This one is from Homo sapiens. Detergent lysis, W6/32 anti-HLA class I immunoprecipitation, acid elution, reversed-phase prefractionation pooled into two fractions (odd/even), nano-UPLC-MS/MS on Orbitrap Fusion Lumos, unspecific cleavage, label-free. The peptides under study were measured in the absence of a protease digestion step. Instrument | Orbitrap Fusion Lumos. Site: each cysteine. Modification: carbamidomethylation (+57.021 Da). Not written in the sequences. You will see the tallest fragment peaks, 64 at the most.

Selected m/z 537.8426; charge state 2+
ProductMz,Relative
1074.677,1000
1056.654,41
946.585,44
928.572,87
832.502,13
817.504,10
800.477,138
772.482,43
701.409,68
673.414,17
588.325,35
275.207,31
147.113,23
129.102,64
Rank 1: RIGNFIVKK (99%)
Elemental formula: C50H87N15O11
Backbone bonds with an ion: 4 of 8
From protein: Sorbitol dehydrogenase (SORD, Q00796)
Species: Homo sapiens
Stretches of unproven order: R1-F5
Ions assigned: 129.102: y1-18, 147.113: y1, 275.207: y2, 588.325: b5, 673.414: a6, 701.409: b6, 772.482: a7, 800.477: b7, 928.572: b8, 1074.677: prec